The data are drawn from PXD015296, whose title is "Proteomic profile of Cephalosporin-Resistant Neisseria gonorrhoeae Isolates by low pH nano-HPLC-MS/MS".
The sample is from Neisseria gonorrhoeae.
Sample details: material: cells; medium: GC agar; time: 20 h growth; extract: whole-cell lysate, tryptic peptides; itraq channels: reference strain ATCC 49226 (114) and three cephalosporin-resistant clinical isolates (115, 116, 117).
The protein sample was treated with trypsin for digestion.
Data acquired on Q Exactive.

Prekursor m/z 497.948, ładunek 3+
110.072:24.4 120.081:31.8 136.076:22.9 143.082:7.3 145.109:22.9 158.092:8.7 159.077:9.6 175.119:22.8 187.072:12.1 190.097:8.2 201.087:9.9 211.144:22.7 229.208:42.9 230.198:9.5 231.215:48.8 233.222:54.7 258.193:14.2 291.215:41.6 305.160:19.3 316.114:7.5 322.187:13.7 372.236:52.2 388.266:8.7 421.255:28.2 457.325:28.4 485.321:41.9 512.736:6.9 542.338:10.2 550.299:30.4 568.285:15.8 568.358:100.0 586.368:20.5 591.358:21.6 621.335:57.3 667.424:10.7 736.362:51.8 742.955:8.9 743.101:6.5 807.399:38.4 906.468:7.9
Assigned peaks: 120.081 (imm. F), 145.109 (intact tag), 158.092 (y1-NH3), 159.077 (int(AD-CO)), 175.119 (y1), 187.072 (int(AD)), 201.087 (int(AE)), 230.198 (a1), 258.193 (b1), 305.160 (y2-NH3), 316.114 (int(DAE)), 322.187 (y2), 372.236 (b2), 421.255 (y3), 457.325 (a3), 485.321 (b3), 550.299 (y4), 568.358 (b4-H2O), 586.368 (b4), 621.335 (y5), 667.424 (b5-H2O), 736.362 (y6), 807.399 (y7), 906.468 (y8)
Candidate: [iTRAQ4plex]-LNLTVADAEVFR
Estimated confidence: 0.99
PTMs: an iTRAQ 4-plex tag on the N-terminus; Elemental formula: C64[13C]3H110N17[15N]O20; Explained intensity: 65%; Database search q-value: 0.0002; Order taken from the database: none